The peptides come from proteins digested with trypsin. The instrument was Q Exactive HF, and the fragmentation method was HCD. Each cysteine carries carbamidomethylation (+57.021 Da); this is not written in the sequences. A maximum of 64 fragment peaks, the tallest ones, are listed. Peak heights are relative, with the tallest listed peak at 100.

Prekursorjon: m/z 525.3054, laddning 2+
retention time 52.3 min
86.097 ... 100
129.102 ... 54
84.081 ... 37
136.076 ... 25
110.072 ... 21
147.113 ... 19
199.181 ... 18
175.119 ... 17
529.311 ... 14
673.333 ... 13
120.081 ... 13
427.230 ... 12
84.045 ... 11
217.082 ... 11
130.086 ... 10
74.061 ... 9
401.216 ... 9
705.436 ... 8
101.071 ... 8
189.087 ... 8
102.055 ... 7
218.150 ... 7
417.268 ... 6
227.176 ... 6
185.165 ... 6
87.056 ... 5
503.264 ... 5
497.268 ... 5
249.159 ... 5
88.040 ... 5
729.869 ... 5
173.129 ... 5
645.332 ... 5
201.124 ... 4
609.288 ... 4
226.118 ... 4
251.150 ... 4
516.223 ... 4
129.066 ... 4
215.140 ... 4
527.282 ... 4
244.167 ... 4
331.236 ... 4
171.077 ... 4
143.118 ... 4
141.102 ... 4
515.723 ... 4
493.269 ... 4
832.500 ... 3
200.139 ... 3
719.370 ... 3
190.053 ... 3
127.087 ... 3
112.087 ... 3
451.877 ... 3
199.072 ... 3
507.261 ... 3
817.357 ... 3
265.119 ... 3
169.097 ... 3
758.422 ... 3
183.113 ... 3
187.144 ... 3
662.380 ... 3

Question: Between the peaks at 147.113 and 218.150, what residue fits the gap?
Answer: That is a gap of 71.037, so it matches alanine (A) (residue mass 71.037).

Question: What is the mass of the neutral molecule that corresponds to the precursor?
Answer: The value is 1048.596 Da, the product of (m/z − 1.00728) and 2.

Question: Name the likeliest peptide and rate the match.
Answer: TDKFQVLAK
ID confidence: 99%

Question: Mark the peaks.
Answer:
86.097	Imm-L/I
129.102	y(1)-18
84.081	Imm-K-17
147.113	y(1)
120.081	Imm-F
84.045	Imm-Q-17
217.082	b(2)
130.086	y(1)-17
74.061	a(1)
705.436	y(6)
101.071	Imm-Q
189.087	a(2)
218.150	y(2)
417.268	y(7)^2
88.040	Imm-D
201.124	y(2)-17
331.236	y(3)
200.139	y(2)-18
719.370	b(6)
199.072	b(2)-18

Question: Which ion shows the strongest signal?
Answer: Assignment for m/z 86.097: Imm-L/I, i.e. the immonium ion of leucine or isoleucine.

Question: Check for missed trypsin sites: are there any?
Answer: 1; cleavage was missed after K3.

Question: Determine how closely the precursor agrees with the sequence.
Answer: Since the calculated m/z is 525.3031, the error works out to +4.3 ppm.

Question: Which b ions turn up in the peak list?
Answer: b2 and b6.